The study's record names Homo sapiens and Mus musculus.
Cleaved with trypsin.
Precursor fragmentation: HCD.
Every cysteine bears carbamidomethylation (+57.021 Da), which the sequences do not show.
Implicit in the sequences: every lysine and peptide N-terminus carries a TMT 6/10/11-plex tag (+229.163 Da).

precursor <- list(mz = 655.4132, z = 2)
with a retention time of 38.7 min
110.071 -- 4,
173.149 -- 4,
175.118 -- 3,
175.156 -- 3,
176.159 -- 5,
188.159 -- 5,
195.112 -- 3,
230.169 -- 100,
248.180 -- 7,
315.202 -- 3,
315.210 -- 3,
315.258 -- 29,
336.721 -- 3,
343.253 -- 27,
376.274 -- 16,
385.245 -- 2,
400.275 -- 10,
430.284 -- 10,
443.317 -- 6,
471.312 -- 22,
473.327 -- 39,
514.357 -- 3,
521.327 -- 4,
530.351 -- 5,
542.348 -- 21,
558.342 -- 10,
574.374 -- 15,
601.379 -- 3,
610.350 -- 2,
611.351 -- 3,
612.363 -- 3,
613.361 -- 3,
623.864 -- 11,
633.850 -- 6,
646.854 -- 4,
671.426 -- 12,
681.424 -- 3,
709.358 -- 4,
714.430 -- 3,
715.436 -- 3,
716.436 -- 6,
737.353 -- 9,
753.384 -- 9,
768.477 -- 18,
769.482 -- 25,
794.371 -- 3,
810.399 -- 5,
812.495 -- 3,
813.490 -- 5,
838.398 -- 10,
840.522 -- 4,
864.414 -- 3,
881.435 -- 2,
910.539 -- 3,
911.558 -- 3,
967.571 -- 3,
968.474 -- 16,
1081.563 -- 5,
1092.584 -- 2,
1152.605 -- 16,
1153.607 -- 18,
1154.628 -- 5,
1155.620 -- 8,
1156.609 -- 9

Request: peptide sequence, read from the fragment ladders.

Precursor m/z 655.4132, charge 2+, neutral mass 1308.812 Da.

Reading the y ions from the C-terminus, with water plus a proton (19.018) as the start:
y1 376.274: +357.256 = K(+229.16)
y3 574.374: +198.100 = possibly P + T
y4 671.426: +97.052 = P
y5 768.477: +97.051 = P
y ion 967.571: +199.094 = possibly A + Q
Spacing between the final y ion and MH+: 342.25 = L/I with the terminal +229.16

Here is the b series, read from the N-terminus and starting from a proton (1.007):
b1 343.253: +342.246 = L/I with the terminal +229.16
b2 400.275: +57.022 = G
b3 471.312: +71.037 = A
b4 542.348: +71.036 = A

What the steps support is LGAAPP[198.100 Da]K; they leave the rest open. L stands for leucine or isoleucine, which have the same mass.

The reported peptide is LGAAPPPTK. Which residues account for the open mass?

PT accounts for the 198.100 gap (calc. 198.100).
Total: 1308.817 Da calculated, 1308.812 Da from the precursor.

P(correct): 0.98
Annotation: [(230.169, "whole tag"), (315.258, "a1"), (343.253, "b1"), (376.274, "y1"), (400.275, "b2"), (443.317, "a3"), (471.312, "b3"), (542.348, "b4"), (574.374, "y3"), (671.426, "y4"), (768.477, "y5"), (967.571, "y8")]